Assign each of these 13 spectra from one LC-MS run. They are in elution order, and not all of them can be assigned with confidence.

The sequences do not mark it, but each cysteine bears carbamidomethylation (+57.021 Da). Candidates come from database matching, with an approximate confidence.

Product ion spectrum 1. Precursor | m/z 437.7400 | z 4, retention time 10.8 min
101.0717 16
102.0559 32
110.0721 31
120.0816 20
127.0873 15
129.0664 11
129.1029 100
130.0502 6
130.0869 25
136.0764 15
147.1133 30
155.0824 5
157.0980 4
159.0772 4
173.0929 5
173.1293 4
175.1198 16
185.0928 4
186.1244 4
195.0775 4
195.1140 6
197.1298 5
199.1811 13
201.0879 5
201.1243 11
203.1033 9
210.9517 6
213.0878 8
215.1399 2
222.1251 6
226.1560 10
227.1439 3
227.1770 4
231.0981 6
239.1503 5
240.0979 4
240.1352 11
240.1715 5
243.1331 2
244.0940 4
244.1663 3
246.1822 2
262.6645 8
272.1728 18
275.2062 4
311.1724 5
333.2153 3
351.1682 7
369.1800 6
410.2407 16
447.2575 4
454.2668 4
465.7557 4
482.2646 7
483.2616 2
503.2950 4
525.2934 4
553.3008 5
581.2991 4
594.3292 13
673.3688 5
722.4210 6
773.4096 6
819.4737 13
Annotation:
m/z 147.1133: y1
m/z 246.1822: y2
m/z 333.2153: y3
m/z 447.2575: y4
m/z 594.3292: y5
m/z 722.4210: y6
m/z 819.4737: y7
m/z 410.2407: y7 2+
m/z 129.1029: y1-H2O
m/z 130.0869: y1-NH3
m/z 465.7557: y8-H2O 2+
m/z 581.2991: y10-NH3 2+
m/z 239.1503: b2-H2O
m/z 240.1352: b2-NH3
m/z 369.1800: b3-NH3
m/z 185.0928: b3-NH3 2+
m/z 482.2646: b4-NH3
m/z 553.3008: b5-NH3
m/z 101.0717: a1
m/z 673.3688: internal PKFNSV
m/z 102.0559: immonium E
m/z 120.0816: immonium F
Matches:
  QKELAETEPKFNSVK (very likely, 90%)
Molecular formula: C77H126N20O26; Backbone bonds with an ion: 7 of 14; Protein: Structural maintenance of chromosomes protein 3 (SMC3, Q9UQE7); Protein's organism: Homo sapiens; Residues the ladder does not order: Q1-E8

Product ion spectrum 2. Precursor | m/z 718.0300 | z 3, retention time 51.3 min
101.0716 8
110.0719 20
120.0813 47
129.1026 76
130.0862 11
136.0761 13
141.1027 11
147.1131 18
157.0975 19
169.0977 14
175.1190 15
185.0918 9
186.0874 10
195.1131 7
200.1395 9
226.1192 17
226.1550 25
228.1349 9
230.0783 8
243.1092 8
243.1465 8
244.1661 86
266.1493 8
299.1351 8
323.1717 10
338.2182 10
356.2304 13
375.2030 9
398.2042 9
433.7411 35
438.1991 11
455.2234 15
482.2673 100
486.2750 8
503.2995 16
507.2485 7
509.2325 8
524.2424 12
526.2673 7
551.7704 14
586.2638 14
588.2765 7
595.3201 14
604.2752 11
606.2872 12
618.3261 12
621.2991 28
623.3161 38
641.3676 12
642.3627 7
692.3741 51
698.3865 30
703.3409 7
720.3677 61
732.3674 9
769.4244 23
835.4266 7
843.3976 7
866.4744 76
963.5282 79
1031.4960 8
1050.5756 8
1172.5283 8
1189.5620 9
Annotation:
m/z 147.1131: y1
m/z 244.1661: y2
m/z 641.3676: y6
m/z 698.3865: y7
m/z 769.4244: y8
m/z 866.4744: y9
m/z 433.7411: y9 2+
m/z 963.5282: y10
m/z 482.2673: y10 2+
m/z 243.1465: b2
m/z 356.2304: b3
m/z 503.2995: b4
m/z 618.3261: b5
m/z 732.3674: b6
m/z 1031.4960: b9
m/z 551.7704: b10 2+
m/z 1189.5620: b11
m/z 129.1026: y1-H2O
m/z 130.0862: y1-NH3
m/z 226.1550: y2-H2O
m/z 226.1192: b2-NH3
m/z 338.2182: b3-H2O
m/z 486.2750: b4-NH3
m/z 843.3976: b7-NH3
m/z 507.2485: b9-H2O 2+
m/z 1172.5283: b11-NH3
m/z 141.1027: internal PA-CO
m/z 157.0975: internal SP-CO
m/z 169.0977: internal PA
m/z 185.0918: internal SP
m/z 186.0874: internal QG
m/z 195.1131: internal PP
m/z 200.1395: internal NL-CO
m/z 228.1349: internal NL
m/z 230.0783: internal N[Deamidated]N
m/z 243.1092: internal NQ
m/z 266.1493: internal PPA
m/z 299.1351: internal PSN
m/z 323.1717: internal PPAG
m/z 375.2030: internal NLF
m/z 398.2042: internal PSNV
m/z 101.0716: immonium Q
m/z 120.0813: immonium F
Matches:
  KNLFN[Deamidated]NQGNASPPAGPSNVPK (very likely, 85%)
  KNLFNN[Deamidated]QGNASPPAGPSNVPK (long shot, 15%)
Localization is not certain.
Molecular formula: C93H146N28O31; Backbone bonds with an ion: 14 of 20; Protein: FYN-binding protein 1 (FYB1, O15117); Protein's organism: Homo sapiens; Residues the ladder does not order: K1-N2, Q7-N9, P16-V19

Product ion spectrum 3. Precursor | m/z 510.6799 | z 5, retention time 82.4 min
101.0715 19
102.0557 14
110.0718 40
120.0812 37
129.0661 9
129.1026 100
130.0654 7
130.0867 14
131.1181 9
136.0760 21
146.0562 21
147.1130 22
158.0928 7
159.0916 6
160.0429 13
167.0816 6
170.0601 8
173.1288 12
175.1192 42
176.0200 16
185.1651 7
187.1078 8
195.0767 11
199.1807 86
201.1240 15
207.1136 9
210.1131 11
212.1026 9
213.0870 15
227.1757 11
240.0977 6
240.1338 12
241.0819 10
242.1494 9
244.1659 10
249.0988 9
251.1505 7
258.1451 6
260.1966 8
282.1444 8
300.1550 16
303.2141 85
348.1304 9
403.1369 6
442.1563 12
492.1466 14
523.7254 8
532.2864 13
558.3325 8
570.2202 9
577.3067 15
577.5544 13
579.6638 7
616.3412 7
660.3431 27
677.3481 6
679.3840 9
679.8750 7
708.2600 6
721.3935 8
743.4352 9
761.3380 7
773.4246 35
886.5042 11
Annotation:
m/z 175.1192: y1
m/z 303.2141: y2
m/z 532.2864: y4
m/z 660.3431: y5
m/z 773.4246: y6
m/z 886.5042: y7
m/z 679.3840: y11 2+
m/z 743.4352: y12 2+
m/z 227.1757: b2
m/z 158.0928: y1-NH3
m/z 199.1807: a2
m/z 101.0715: immonium Q
m/z 102.0557: immonium E
m/z 110.0718: immonium H
Matches:
  LIQESDQHLKDVEKILQNDKR (very likely, 90%)
Molecular formula: C109H185N33O37; Backbone bonds with an ion: 9 of 20; Protein: Transcription elongation regulator 1 (TCERG1, O14776); Protein's organism: Homo sapiens; Residues the ladder does not order: Q3-L9, D11-K14, N18-D19

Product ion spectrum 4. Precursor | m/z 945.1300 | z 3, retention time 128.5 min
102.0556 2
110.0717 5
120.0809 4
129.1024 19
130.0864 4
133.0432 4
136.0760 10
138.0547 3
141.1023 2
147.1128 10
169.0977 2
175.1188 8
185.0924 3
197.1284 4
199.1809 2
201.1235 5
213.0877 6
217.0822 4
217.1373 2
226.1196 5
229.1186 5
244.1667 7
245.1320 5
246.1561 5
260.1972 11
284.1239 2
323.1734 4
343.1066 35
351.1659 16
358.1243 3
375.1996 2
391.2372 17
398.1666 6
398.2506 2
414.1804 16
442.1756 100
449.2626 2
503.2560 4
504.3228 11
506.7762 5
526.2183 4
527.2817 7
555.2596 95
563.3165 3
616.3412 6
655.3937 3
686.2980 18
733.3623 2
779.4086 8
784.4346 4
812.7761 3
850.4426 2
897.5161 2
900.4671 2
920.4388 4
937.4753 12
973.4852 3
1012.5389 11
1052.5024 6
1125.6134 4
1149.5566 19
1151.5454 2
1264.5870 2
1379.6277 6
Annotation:
m/z 175.1188: y1
m/z 246.1561: y2
m/z 375.1996: y3
m/z 503.2560: y4
m/z 616.3412: y5
m/z 779.4086: y6
m/z 850.4426: y7
m/z 937.4753: y8
m/z 1052.5024: y9
m/z 1149.5566: y10
m/z 1264.5870: y11
m/z 1379.6277: y12
m/z 398.2506: b3
m/z 655.3937: b5
m/z 784.4346: b6
m/z 897.5161: b7
m/z 449.2626: b7 2+
m/z 1012.5389: b8
m/z 506.7762: b8 2+
m/z 1125.6134: b9
m/z 563.3165: b9 2+
m/z 920.4388: y8-NH3
m/z 102.0556: immonium E
m/z 136.0760: immonium Y
Matches:
  RLQEKELDLSELDDPDSAYLQEAR (near certain, 99%)
Molecular formula: C120H193N33O46; Backbone bonds with an ion: 18 of 23; Protein: Death domain-associated protein 6 (DAXX, Q9UER7); Protein's organism: Homo sapiens; Residues the ladder does not order: R1-Q3, E4-K5, S10-L12

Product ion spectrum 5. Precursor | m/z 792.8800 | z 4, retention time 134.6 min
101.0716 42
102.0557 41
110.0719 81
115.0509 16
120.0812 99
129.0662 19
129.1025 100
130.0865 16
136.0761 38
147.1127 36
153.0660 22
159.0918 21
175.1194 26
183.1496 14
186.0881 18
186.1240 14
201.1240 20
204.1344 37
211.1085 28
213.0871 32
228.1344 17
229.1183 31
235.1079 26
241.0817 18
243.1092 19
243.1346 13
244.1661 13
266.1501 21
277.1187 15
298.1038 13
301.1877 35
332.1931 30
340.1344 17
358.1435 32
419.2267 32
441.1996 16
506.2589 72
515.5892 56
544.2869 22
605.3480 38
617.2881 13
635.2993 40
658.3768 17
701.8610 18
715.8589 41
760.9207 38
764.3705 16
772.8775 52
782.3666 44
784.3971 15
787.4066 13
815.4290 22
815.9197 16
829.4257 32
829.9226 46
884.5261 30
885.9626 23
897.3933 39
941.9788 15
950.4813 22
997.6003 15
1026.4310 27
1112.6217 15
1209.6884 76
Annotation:
m/z 147.1127: y1
m/z 204.1344: y2
m/z 332.1931: y4
m/z 419.2267: y5
m/z 506.2589: y6
m/z 635.2993: y7
m/z 782.3666: y8
m/z 897.3933: y9
m/z 1026.4310: y10
m/z 201.1240: b3 2+
m/z 658.3768: b5
m/z 787.4066: b6
m/z 715.8589: b11 2+
m/z 772.8775: b12 2+
m/z 515.5892: b12 3+
m/z 829.4257: b13 2+
m/z 885.9626: b14 2+
m/z 950.4813: b15 2+
m/z 129.1025: y1-H2O
m/z 130.0865: y1-NH3
m/z 186.1240: y2-H2O
m/z 617.2881: y7-H2O
m/z 941.9788: b15-NH3 2+
m/z 115.0509: internal GG
m/z 129.0662: internal GA
m/z 186.0881: internal GQ
m/z 228.1344: internal NL
m/z 243.1092: internal GGQ
m/z 243.1346: internal LE
m/z 277.1187: internal FE
m/z 101.0716: immonium Q
m/z 102.0557: immonium E
m/z 110.0719: immonium H
m/z 120.0812: immonium F
m/z 136.0761: immonium Y
m/z 829.9226: b13 2+ isotope
Matches:
  MRLEKEIETYHNLLEGGQEDFESSGAGK picked at isotope +1 (very likely, 90%)
Molecular formula: C135H211N37O49S; Backbone bonds with an ion: 17 of 27; Protein: Keratin, type I cytoskeletal 9 (KRT9, P35527); Protein's organism: Homo sapiens; Residues the ladder does not order: M1-L3, E4-K5, I7-H11, G16-Q18, G25-A26

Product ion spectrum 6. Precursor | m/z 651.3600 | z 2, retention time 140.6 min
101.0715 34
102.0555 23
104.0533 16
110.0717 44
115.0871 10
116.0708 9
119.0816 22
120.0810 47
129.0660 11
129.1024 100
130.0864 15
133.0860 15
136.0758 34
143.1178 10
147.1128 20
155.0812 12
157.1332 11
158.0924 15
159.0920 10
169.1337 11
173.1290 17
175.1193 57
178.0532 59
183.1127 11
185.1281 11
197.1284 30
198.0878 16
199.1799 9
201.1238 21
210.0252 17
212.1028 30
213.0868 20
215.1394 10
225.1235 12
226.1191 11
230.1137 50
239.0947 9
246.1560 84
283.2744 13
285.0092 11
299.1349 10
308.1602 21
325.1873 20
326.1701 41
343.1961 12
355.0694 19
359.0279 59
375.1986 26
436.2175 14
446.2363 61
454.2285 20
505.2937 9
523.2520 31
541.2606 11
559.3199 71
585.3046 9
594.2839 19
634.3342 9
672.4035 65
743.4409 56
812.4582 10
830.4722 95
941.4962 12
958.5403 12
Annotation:
m/z 175.1193: y1
m/z 246.1560: y2
m/z 375.1986: y3
m/z 446.2363: y4
m/z 559.3199: y5
m/z 672.4035: y6
m/z 743.4409: y7
m/z 830.4722: y8
m/z 958.5403: y9
m/z 343.1961: b3
m/z 158.0924: y1-NH3
m/z 812.4582: y8-H2O
m/z 941.4962: y9-NH3
m/z 225.1235: b2-NH3
m/z 325.1873: b3-H2O
m/z 326.1701: b3-NH3
m/z 454.2285: b4-NH3
m/z 541.2606: b5-NH3
m/z 101.0715: a1
m/z 157.1332: internal AL-CO
m/z 185.1281: internal AL
m/z 197.1284: internal IT-H2O
m/z 212.1028: internal TQ-H2O
m/z 215.1394: internal IT
m/z 230.1137: internal TQ
m/z 102.0555: immonium E
Matches:
  QITQSALLAEAR picked at isotope +1 (likely, 80%)
  Q[Deamidated]ITQSALLAEAR (long shot, 10%)
Protein: DNA-dependent protein kinase catalytic subunit (PRKDC, P78527); Protein's organism: Homo sapiens

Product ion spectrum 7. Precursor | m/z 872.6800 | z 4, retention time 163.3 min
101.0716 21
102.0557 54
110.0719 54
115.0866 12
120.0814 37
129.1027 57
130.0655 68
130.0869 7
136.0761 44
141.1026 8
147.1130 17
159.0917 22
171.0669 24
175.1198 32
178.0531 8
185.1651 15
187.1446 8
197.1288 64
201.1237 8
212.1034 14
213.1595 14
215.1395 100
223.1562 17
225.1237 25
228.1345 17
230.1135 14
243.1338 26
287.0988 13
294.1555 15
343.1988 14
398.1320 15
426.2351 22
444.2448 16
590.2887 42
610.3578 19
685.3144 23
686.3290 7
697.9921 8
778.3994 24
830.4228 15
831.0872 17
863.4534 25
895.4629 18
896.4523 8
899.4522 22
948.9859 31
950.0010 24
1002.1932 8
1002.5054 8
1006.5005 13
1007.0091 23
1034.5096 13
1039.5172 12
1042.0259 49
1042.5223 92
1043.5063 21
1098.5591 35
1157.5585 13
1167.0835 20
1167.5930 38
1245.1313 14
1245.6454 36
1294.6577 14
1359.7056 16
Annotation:
m/z 175.1198: y1
m/z 590.2887: y5
m/z 1157.5585: y11
m/z 899.4522: y16 2+
m/z 948.9859: y17 2+
m/z 1006.5005: y18 2+
m/z 1042.0259: y19 2+
m/z 1098.5591: y20 2+
m/z 1167.0835: y21 2+
m/z 778.3994: y21 3+
m/z 1245.1313: y23 2+
m/z 830.4228: y23 3+
m/z 1294.6577: y24 2+
m/z 863.4534: y24 3+
m/z 1039.5172: y29 3+
m/z 243.1338: b2
m/z 225.1237: b2-H2O
m/z 102.0557: a1
m/z 215.1395: a2
m/z 228.1345: internal NL
m/z 287.0988: internal N[Deamidated]GN
m/z 294.1555: internal GVH
m/z 101.0716: immonium Q
m/z 110.0719: immonium H
m/z 120.0814: immonium F
m/z 1007.0091: y18 2+ isotope
m/z 1042.5223: y19 2+ isotope
m/z 1167.5930: y21 2+ isotope
Matches:
  ELEN[Deamidated]GNLEVGVHIADVSHFIRPGNALDQESAR (likely, 75%)
  ELENGN[Deamidated]LEVGVHIADVSHFIRPGNALDQESAR (long shot, 10%)
Localization is not certain.
Protein: Exosome complex exonuclease RRP44 (DIS3, Q9Y2L1); Protein's organism: Homo sapiens

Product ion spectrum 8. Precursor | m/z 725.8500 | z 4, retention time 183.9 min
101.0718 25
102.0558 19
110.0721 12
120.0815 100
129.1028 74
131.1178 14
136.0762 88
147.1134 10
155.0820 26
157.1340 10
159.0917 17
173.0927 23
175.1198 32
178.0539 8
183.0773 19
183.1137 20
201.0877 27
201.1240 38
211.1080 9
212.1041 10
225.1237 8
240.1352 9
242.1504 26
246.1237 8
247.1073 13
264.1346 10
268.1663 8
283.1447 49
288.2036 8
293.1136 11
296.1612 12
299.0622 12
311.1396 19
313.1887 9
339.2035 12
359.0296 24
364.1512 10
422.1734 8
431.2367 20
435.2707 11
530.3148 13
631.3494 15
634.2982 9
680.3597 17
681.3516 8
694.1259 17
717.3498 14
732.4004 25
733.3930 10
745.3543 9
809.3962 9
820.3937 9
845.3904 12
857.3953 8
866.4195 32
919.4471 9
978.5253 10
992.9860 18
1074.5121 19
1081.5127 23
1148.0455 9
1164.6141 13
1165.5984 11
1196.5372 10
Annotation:
m/z 175.1198: y1
m/z 288.2036: y2
m/z 435.2707: y3
m/z 680.3597: y5
m/z 809.3962: y6
m/z 866.4195: y7
m/z 1081.5127: y9
m/z 1196.5372: y10
m/z 919.4471: y15 2+
m/z 992.9860: y16 2+
m/z 1074.5121: y17 2+
m/z 1148.0455: y18 2+
m/z 201.0877: b2
m/z 183.0773: b2-H2O
m/z 296.1612: b3-H2O
m/z 102.0558: a1
m/z 173.0927: a2
m/z 242.1504: internal LQ
m/z 283.1447: internal YF-CO
m/z 311.1396: internal YF
m/z 313.1887: internal ALQ
m/z 101.0718: immonium Q
m/z 120.0815: immonium F
m/z 136.0762: immonium Y
Matches:
  EALQYFYFLRDEKDSQGENMFLR picked at isotope +1 (very likely, 90%)
Molecular formula: C131H191N33O40S; Backbone bonds with an ion: 13 of 22; Protein: Nuclear pore complex protein Nup93 (NUP93, Q8N1F7); Protein's organism: Homo sapiens; Residues the ladder does not order: E1-A2, L3-Y5, L9-K13, S15-Q16, N19-M20

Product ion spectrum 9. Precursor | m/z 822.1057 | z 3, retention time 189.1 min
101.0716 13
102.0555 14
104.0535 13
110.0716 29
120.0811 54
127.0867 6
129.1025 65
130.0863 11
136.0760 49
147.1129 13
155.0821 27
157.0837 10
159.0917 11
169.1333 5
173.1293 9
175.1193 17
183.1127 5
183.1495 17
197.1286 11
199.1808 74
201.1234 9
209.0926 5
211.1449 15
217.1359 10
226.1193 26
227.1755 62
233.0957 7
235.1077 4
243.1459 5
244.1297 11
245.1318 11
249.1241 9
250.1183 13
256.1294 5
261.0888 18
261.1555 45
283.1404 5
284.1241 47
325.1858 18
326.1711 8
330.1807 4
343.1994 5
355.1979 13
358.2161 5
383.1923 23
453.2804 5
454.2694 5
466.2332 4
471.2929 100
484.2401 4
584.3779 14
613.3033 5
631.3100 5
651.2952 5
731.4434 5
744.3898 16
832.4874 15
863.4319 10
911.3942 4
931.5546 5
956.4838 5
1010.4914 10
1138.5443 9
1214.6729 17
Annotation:
m/z 147.1129: y1
m/z 261.1555: y2
m/z 471.2929: y4
m/z 584.3779: y5
m/z 731.4434: y6
m/z 832.4874: y7
m/z 931.5546: y8
m/z 1214.6729: y11
m/z 227.1755: b2
m/z 358.2161: b3
m/z 129.1025: y1-H2O
m/z 130.0863: y1-NH3
m/z 243.1459: y2-H2O
m/z 244.1297: y2-NH3
m/z 453.2804: y4-H2O
m/z 454.2694: y4-NH3
m/z 199.1808: a2
m/z 127.0867: internal PG-CO
m/z 155.0821: internal PG
m/z 173.1293: internal VT-CO
m/z 183.1127: internal VT-H2O
m/z 183.1495: internal LP-CO
m/z 201.1234: internal VT
m/z 211.1449: internal LP
m/z 217.1359: internal LM-CO
m/z 233.0957: internal ME-CO
m/z 245.1318: internal LM
m/z 249.1241: internal TF
m/z 261.0888: internal ME
m/z 284.1241: internal PGE
m/z 325.1858: internal NLP
m/z 383.1923: internal PGEV
m/z 484.2401: internal PGEVT
m/z 631.3100: internal PGEVTF
m/z 102.0555: immonium E
m/z 104.0535: immonium M
m/z 120.0811: immonium F
Matches:
  ILMEFNKM[Oxidation]NLPGEVTFLPLNK (likely, 80%)
  ILM[Oxidation]EFNKMNLPGEVTFLPLNK (long shot, 20%)
Localization is not certain.
Protein: Structural maintenance of chromosomes protein 3 (SMC3, Q9UQE7); Protein's organism: Homo sapiens

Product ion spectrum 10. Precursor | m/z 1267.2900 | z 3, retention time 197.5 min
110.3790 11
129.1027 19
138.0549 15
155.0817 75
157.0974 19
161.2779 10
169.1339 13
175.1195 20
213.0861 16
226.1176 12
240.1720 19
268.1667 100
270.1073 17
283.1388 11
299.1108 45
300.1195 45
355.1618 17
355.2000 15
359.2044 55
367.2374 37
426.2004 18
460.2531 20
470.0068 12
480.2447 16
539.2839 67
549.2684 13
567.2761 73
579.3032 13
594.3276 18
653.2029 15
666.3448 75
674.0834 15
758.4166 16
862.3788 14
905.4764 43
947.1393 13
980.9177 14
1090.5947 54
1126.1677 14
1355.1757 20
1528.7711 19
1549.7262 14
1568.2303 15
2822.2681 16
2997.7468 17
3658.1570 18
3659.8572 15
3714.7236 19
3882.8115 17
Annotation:
m/z 175.1195: y1
m/z 359.2044: y3
m/z 460.2531: y4
m/z 758.4166: y7
m/z 905.4764: y8
m/z 1090.5947: y10
m/z 300.1195: b3
m/z 567.2761: b6
m/z 666.3448: b7
m/z 549.2684: b6-H2O
m/z 157.0974: a2
m/z 539.2839: a6
m/z 268.1667: internal PGI
m/z 270.1073: internal DPG
m/z 355.1618: internal PQE
m/z 367.2374: internal PGIV
m/z 426.2004: internal PQEA
m/z 480.2447: internal PDPGI
Matches:
  SPDPGIVPQEAPVGNSLSELSEENFDGKFANLTPSR picked at isotope +1 (very likely, 85%)
Molecular formula: C165H256N44O59; Backbone bonds with an ion: 9 of 35; Protein: Protein transport protein Sec16A (SEC16A, O15027); Protein's organism: Homo sapiens; Residues the ladder does not order: S1-D3, P4-I6, P8-D26, G27-K28, A30-L32, P34-S35

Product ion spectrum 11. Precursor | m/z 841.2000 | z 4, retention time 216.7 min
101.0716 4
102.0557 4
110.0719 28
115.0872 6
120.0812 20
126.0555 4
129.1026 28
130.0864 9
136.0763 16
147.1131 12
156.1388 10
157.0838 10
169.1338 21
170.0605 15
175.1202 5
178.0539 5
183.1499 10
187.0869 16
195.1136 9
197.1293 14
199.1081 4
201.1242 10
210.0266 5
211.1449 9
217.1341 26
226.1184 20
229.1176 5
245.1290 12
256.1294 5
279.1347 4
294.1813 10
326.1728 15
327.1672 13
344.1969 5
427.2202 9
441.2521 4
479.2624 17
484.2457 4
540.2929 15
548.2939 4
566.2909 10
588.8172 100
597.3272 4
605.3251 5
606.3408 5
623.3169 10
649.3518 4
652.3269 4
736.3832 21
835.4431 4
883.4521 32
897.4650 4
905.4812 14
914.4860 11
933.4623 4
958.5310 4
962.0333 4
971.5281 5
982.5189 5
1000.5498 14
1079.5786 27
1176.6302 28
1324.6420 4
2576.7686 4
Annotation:
m/z 147.1131: y1
m/z 548.2939: y6
m/z 649.3518: y7
m/z 736.3832: y8
m/z 883.4521: y9
m/z 982.5189: y10
m/z 1079.5786: y11
m/z 540.2929: y11 2+
m/z 1176.6302: y12
m/z 588.8172: y12 2+
m/z 229.1176: b2
m/z 479.2624: b4
m/z 566.2909: b5
m/z 623.3169: b6
m/z 905.4812: b9
m/z 835.4431: b16 2+
m/z 914.4860: b18 2+
m/z 129.1026: y1-H2O
m/z 130.0864: y1-NH3
m/z 1000.5498: b10-H2O
m/z 962.0333: b19-H2O 2+
m/z 201.1242: a2
m/z 169.1338: internal PV-CO
m/z 183.1499: internal LP-CO
m/z 195.1136: internal PP
m/z 197.1293: internal PV
m/z 199.1081: internal TP
m/z 211.1449: internal LP
m/z 217.1341: internal PF-CO
m/z 226.1184: internal PQ
m/z 245.1290: internal PF
m/z 294.1813: internal PPV
m/z 326.1728: internal PLD
m/z 327.1672: internal PQT
m/z 344.1969: internal PVF
m/z 427.2202: internal TPLD
m/z 441.2521: internal FPPV
m/z 597.3272: internal PLDTGI
m/z 652.3269: internal PQTPLD
m/z 101.0716: immonium Q
m/z 110.0719: immonium H
m/z 120.0812: immonium F
Matches:
  DLLHSGPGKLPQTPLDTGIPFPPVFSTSSAGVK picked at isotope +1 (very likely, 90%)
Molecular formula: C154H242N38O46; Backbone bonds with an ion: 15 of 32; Protein: Lysine-specific demethylase 3B (KDM3B, Q7LBC6); Protein's organism: Homo sapiens; Residues the ladder does not order: D1-L2, L3-H4, P7-K9, L10-D16, T17-G18, I19-F21, S28-V32

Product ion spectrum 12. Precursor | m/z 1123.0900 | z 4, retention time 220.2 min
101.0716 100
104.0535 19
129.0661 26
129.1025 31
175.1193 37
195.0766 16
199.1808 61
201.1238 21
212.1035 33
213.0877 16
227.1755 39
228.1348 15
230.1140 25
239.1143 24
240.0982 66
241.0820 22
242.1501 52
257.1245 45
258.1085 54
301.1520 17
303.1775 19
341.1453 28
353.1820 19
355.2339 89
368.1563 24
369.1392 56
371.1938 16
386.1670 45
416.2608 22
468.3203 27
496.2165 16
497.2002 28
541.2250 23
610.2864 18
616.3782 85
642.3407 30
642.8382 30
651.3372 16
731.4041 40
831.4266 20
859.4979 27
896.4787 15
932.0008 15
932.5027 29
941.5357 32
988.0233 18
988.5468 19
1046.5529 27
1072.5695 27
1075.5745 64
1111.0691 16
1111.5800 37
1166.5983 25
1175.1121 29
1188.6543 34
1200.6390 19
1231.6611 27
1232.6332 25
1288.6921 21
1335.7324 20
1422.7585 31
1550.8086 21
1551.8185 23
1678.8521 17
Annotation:
m/z 175.1193: y1
m/z 303.1775: y2
m/z 416.2608: y3
m/z 616.3782: y5
m/z 731.4041: y6
m/z 859.4979: y7
m/z 988.5468: y8
m/z 1075.5745: y9
m/z 1188.6543: y10
m/z 1335.7324: y11
m/z 1422.7585: y12
m/z 1550.8086: y13
m/z 1678.8521: y14
m/z 896.4787: y15 2+
m/z 932.0008: y16 2+
m/z 1046.5529: y18 2+
m/z 1111.0691: y19 2+
m/z 1175.1121: y20 2+
m/z 1231.6611: y21 2+
m/z 227.1755: b2
m/z 355.2339: b3
m/z 468.3203: b4
m/z 941.5357: b8
m/z 1072.5695: b9
m/z 1200.6390: b10
m/z 651.3372: b11 2+
m/z 831.4266: y14-NH3 2+
m/z 1166.5983: y20-NH3 2+
m/z 642.3407: b11-H2O 2+
m/z 642.8382: b11-NH3 2+
m/z 199.1808: a2
m/z 201.1238: internal TV
m/z 212.1035: internal QT-H2O
m/z 228.1348: internal VQ
m/z 230.1140: internal QT
m/z 240.0982: internal QE-H2O
m/z 242.1501: internal LQ
m/z 257.1245: internal QQ
m/z 258.1085: internal QE
m/z 301.1520: internal TQA
m/z 353.1820: internal EQL-H2O
m/z 368.1563: internal QQE-H2O
m/z 371.1938: internal EQL
m/z 386.1670: internal QQE
m/z 101.0716: immonium Q
m/z 104.0535: immonium M
m/z 932.5027: y16 2+ isotope
m/z 1111.5800: y19 2+ isotope
m/z 1551.8185: y13 isotope
Matches:
  LLQLKSEEMQTVQQEQLLQETQALQQSFLSEKDSLLQR picked at isotope +1 (very likely, 90%)
Molecular formula: C193H323N53O67S; Backbone bonds with an ion: 26 of 37; Protein: Plectin (PLEC, Q15149); Protein's organism: Homo sapiens; Residues the ladder does not order: K5-E8, V12-L17, T21-Q22, S34-L35

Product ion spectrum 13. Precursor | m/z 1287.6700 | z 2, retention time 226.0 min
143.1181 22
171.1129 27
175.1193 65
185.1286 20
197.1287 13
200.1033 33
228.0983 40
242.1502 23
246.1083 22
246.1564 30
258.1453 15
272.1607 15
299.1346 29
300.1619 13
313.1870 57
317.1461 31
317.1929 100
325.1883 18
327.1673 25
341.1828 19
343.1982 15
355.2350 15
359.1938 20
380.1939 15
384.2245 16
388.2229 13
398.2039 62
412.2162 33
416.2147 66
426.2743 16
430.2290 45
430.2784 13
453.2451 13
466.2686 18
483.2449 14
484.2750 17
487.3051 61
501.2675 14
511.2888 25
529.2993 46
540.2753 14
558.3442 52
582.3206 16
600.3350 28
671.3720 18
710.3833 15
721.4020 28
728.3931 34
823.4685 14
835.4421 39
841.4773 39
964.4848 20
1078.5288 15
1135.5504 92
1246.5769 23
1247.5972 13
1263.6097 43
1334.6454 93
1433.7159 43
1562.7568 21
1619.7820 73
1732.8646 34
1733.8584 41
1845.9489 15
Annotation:
m/z 175.1193: y1
m/z 246.1564: y2
m/z 317.1929: y3
m/z 430.2784: y4
m/z 721.4020: y7
m/z 835.4421: y8
m/z 964.4848: y9
m/z 1078.5288: y10
m/z 1135.5504: y11
m/z 1263.6097: y12
m/z 1334.6454: y13
m/z 1433.7159: y14
m/z 1562.7568: y15
m/z 1619.7820: y16
m/z 1732.8646: y17
m/z 1845.9489: y18
m/z 171.1129: b2
m/z 258.1453: b3
m/z 416.2147: b5
m/z 529.2993: b6
m/z 600.3350: b7
m/z 728.3931: b8
m/z 841.4773: b9
m/z 1246.5769: y12-NH3
m/z 327.1673: b4-H2O
m/z 398.2039: b5-H2O
m/z 511.2888: b6-H2O
m/z 582.3206: b7-H2O
m/z 710.3833: b8-H2O
m/z 823.4685: b9-H2O
m/z 143.1181: a2
m/z 388.2229: a5
m/z 185.1286: internal AI
m/z 200.1033: internal AQ
m/z 228.0983: internal SSA-H2O
m/z 242.1502: internal QL
m/z 246.1083: internal SSA
m/z 272.1607: internal SAI
m/z 313.1870: internal IAQ
m/z 343.1982: internal SAIA
m/z 355.2350: internal QLL
m/z 359.1938: internal SSAI
m/z 384.2245: internal AIAQ
m/z 426.2743: internal IAQL
m/z 1733.8584: y17 isotope
Matches:
  AVSSAIAQLLGEVAQGNENYAGIAAR picked at isotope +1 (very likely, 90%)
Molecular formula: C110H181N33O38; Backbone bonds with an ion: 21 of 25; Protein: Talin-1 (TLN1, Q9Y490); Protein's organism: Homo sapiens; Residues the ladder does not order: A1-V2, S4-A5, Y20-G22

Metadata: The sample was taken from Homo sapiens. The proteins had been digested by trypsin. Fragmentation = HCD.